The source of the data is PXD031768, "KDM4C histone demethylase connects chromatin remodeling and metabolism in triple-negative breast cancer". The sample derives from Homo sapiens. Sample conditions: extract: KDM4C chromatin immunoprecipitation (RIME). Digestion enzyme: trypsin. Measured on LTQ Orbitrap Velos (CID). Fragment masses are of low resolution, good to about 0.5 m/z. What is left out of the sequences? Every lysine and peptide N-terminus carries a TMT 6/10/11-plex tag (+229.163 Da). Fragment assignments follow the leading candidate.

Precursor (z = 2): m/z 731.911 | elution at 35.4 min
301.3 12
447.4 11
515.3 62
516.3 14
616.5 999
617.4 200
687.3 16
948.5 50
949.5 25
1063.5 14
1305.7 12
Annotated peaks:
515.3 b3
948.5 y7
949.5 y7+i
516.3 b3+i
301.3 b1
447.4 y2
Possible peptides:
1. AVDAETAEKA (90%)
PTMs: only the fixed ones
Share of listed intensity explained: 12%
Bonds covered: 3 of 9
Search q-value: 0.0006
Source protein: Immunoglobulin G-binding protein G (spg, P06654)
Location: 316-325
Protein's organism: Streptococcus sp.
Precursor neutral mass: 1461.807 Da
Order not shown by the fragments: V2-D3, A4-E8, K9-A10